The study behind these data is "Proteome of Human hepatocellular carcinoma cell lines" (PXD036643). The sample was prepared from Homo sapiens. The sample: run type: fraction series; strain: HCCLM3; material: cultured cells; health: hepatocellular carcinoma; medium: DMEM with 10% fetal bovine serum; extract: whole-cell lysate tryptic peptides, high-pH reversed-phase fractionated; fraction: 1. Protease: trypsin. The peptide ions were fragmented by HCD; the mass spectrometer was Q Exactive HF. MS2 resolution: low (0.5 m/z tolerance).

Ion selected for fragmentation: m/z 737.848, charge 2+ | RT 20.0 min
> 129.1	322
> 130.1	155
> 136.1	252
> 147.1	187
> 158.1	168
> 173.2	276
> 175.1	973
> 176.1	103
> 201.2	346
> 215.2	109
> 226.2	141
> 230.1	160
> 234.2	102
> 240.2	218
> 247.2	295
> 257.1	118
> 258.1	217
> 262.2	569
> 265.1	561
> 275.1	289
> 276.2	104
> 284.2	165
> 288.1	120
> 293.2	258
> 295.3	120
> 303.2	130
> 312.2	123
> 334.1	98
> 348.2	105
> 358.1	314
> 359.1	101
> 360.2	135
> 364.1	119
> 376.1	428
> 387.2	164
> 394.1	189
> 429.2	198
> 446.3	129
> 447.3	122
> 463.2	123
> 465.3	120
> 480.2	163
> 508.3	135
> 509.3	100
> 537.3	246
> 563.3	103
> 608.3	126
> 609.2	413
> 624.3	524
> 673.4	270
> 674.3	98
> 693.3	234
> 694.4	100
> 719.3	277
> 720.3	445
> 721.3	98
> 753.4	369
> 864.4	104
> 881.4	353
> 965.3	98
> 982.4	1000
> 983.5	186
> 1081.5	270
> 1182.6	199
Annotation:
m/z 175.1: y1 +R
m/z 312.2: y2 +H
m/z 480.2: y4 +PA
m/z 537.3: y5 +G
m/z 624.3: y6 +S
m/z 753.4: y7 +E
m/z 881.4: y8 +Q
m/z 982.4: y9 +T
m/z 1081.5: y10 +V
m/z 1182.6: y11 +T
m/z 673.4: y12^2+ +Y
m/z 293.2: b2 +EY
m/z 394.1: b3 +T
m/z 158.1: y1-NH3
m/z 463.2: y4-NH3
m/z 864.4: y8-NH3
m/z 275.1: b2-H2O
m/z 376.1: b3-H2O
m/z 265.1: a2
m/z 465.3: a4
m/z 136.1: imm Y
m/z 983.5: y9 isotope
Assignment: EYTVTQESGPAHR (99%)
PTMs: none; Elemental formula: C62H95N19O23; Calculated monoisotopic mass: 1473.6848 Da; Source protein: RISC-loading complex subunit TARBP2 (TARBP2, Q15633); Residues: 177-189; Organism: Homo sapiens; Measured neutral mass: 1473.681 Da; Order not shown by the fragments: P10-A11